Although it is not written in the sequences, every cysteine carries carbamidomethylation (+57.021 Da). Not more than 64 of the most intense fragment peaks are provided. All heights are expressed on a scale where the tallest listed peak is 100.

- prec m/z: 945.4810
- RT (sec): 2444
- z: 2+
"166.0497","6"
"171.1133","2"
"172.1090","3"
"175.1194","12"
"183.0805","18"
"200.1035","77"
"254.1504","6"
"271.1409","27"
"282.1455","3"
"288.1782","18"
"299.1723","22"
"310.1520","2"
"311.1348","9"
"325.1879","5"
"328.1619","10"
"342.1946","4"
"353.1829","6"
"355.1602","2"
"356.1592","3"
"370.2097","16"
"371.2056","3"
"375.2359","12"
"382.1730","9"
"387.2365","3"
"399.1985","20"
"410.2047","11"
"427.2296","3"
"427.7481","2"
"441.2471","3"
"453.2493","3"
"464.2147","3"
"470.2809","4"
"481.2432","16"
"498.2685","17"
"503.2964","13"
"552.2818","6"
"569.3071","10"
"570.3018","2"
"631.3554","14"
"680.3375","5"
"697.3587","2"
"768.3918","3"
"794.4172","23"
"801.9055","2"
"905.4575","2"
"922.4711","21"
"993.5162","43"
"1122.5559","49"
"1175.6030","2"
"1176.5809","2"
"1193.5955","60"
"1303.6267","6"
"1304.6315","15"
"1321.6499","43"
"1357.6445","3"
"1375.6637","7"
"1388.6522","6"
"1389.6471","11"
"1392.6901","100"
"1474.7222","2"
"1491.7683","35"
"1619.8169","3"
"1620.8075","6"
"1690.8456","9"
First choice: AQAQVAQAEAQYQQSIR
ID confidence: very high
Elemental formula: C79H128N26O28 | Calculated monoisotopic mass: 1888.9391 Da | Precursor error: +4.4 ppm | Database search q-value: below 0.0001 | Source protein: HlyD family secretion protein (BruAb1_0317, Q57F67) | Protein positions: 107-123 | Taxon: Brucella abortus
Peak annotations:
171.1133  int. VA
172.1090  a2
175.1194  y1
200.1035  b2
271.1409  b3
299.1723  int. AQV
328.1619  int. QAQ
370.2097  int. AQVA
371.2056  a4
375.2359  y3
382.1730  b4-NH3
399.1985  b4
427.2296  int. QAQV
481.2432  b5-NH3
498.2685  b5
503.2964  y4
552.2818  b6-NH3
569.3071  b6
631.3554  y5
680.3375  b7-NH3
697.3587  b7
768.3918  b8
794.4172  y6
801.9055  y14-NH3++
905.4575  y7-NH3
922.4711  y7
993.5162  y8
1122.5559  y9
1176.5809  y10-NH3
1193.5955  y10
1303.6267  y11-H2O
1304.6315  y11-NH3
1321.6499  y11
1375.6637  y12-NH3
1392.6901  y12
1474.7222  y13-NH3
1491.7683  y13
1619.8169  y14
1620.8075  y14 13C
1690.8456  y15

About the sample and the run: Species: Brucella abortus. Experimental condition: strain: 104-M; material: cells. Proteins were cut into peptides with trypsin. Measured on Q Exactive.